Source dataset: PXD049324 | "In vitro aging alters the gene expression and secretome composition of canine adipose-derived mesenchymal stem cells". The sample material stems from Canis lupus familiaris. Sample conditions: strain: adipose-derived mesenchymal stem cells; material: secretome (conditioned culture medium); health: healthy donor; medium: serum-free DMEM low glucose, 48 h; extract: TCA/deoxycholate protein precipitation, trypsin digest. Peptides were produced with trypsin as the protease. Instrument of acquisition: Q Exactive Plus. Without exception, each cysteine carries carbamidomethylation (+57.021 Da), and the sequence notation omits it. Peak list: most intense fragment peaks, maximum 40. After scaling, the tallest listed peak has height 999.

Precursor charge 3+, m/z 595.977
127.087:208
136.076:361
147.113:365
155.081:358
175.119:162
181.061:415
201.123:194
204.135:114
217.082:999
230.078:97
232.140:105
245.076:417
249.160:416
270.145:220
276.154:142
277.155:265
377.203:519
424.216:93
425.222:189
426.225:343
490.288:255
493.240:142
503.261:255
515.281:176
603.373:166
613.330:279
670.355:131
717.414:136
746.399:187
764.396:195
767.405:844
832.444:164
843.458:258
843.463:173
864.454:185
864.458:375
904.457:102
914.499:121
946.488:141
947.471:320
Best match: TGPPGPSGITGPPGPP(+15.99)GAAGK (prob. 0.35); alternatively another sequence or form (prob. 0.65)
Peak annotations:
147.113 y1
204.135 y2
424.216 y10-NH3++
493.240 int(PPGPSG)
613.330 y7
670.355 y8
764.396 b9
767.405 y9
864.458 y10
904.457 b11-H2O